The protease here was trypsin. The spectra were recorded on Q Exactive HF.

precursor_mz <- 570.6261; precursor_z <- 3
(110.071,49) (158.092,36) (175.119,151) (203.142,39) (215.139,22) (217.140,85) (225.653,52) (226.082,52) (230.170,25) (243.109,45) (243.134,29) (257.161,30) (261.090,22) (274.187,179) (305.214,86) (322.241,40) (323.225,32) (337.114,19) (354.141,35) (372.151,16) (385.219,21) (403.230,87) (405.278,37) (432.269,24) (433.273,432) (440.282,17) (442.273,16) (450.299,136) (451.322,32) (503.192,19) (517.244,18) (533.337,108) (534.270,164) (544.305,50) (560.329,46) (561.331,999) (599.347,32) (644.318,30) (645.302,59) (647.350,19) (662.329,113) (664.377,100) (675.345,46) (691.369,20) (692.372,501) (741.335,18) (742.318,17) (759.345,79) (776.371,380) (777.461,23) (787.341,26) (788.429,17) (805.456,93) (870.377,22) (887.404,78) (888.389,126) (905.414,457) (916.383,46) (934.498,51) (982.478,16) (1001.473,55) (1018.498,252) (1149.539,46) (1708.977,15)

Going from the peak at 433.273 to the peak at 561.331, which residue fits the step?
Taking the difference yields 128.058, in agreement with glutamine (Q), residue mass 128.059.

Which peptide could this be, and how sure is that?
#1 (+304.21)-QQMLENQMEVR: 99%

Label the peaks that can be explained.
175.119  y1
274.187  y2
403.230  y3
534.270  y4
662.329  y5
776.371  y6
905.414  y7
1018.498  y8
1149.539  y9
433.273  b1
561.331  b2
692.372  b3
805.456  b4
934.498  b5
158.092  y1-NH3
257.161  y2-NH3
385.219  y3-H2O
517.244  y4-NH3
644.318  y5-H2O
645.302  y5-NH3
759.345  y6-NH3
887.404  y7-H2O
888.389  y7-NH3
1001.473  y8-NH3
544.305  b2-NH3
675.345  b3-NH3
788.429  b4-NH3
405.278  a1
533.337  a2
664.377  a3
777.461  a4
215.139  int. LE-CO
243.109  int. NQ
243.134  int. LE
261.090  int. ME
354.141  int. ENQ-H2O
372.151  int. ENQ
503.192  int. ENQM
305.214  tag ion

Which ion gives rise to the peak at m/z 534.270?
At m/z 534.270: y4, corresponding to the last 4 residues (MEVR), charge 1+.

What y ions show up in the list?
y1, y2, y3, y4, y5, y6, y7, y8 and y9.